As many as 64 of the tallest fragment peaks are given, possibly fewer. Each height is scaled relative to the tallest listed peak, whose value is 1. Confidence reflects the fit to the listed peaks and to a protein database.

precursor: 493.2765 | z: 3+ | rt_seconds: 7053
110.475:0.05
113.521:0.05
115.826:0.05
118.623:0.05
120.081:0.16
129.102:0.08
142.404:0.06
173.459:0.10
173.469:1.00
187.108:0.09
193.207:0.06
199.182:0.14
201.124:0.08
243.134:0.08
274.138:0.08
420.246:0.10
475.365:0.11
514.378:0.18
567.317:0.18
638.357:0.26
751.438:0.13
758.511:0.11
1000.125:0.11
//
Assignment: LLEEEIIAFSK[Carboxymethyl]K (0.35); else something else (0.65)
Precursor neutral mass: 1476.808 Da
Peak labels:
| m/z | ion |
|---|---|
| 120.08 | F immonium |
| 129.10 | y1-H2O |
| 199.18 | a2 |
| 420.25 | y3 |
| 567.32 | y4 |
| 638.36 | y5 |
| 751.44 | y6 |

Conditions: The biological material was derived from Homo sapiens. Conditions of this sample: material: immortalized podocytes, streptavidin pulldown; treatment: BioID bait Rac1; genotype: wild type. Enzyme used for proteolysis: trypsin. The instrument was Orbitrap Fusion.